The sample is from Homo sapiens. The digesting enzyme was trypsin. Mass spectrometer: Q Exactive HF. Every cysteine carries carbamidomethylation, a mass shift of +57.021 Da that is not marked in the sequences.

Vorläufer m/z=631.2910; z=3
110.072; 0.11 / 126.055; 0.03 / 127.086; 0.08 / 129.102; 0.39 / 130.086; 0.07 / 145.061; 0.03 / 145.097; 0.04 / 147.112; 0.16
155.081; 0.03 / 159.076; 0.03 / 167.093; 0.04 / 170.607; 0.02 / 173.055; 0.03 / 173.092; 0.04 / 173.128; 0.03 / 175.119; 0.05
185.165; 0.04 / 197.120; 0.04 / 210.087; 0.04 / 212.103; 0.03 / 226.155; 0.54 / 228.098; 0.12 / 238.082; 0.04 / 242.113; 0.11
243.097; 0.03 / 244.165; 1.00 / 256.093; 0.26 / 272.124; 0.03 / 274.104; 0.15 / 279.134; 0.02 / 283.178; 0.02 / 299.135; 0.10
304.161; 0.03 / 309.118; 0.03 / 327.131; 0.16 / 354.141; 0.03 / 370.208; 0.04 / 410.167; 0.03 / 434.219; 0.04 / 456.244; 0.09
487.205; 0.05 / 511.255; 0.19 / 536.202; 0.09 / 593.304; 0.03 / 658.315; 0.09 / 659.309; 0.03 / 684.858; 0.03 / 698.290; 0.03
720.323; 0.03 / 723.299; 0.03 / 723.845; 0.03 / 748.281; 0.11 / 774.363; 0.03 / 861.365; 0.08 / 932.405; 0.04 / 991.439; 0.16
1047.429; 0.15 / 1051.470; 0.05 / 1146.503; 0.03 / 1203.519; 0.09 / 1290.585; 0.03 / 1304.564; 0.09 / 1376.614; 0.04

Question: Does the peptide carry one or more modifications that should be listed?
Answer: No, none to report.

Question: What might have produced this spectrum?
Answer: DGTATGVDAICTHHPDPK
Conf.: almost certain, 99%

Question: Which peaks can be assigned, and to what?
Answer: y1 at 147.11 | y2 at 244.17 | y4 at 456.24 | y5 at 593.30 | y8 at 991.44 | y11 at 1290.59 | y13^2+ at 723.85 | y14^2+ at 774.36 | b2 at 173.06 | b3 at 274.10 | y1-18 at 129.10 | y1-17 at 130.09 | y2-18 at 226.16 | b3-18 at 256.09 | b4-18 at 327.13 | a2 at 145.06 | internal TA-28 at 145.10 | internal TA-18 at 155.08 | internal GT at 159.08 | internal TA at 173.09 | internal GVD at 272.12 | internal HHPD at 487.21 | internal CTHH at 536.20 | immonium H at 110.07

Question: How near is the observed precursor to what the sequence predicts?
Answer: Expected m/z 631.2916; deviation -1.0 ppm.

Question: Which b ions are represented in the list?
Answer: b2 and b3.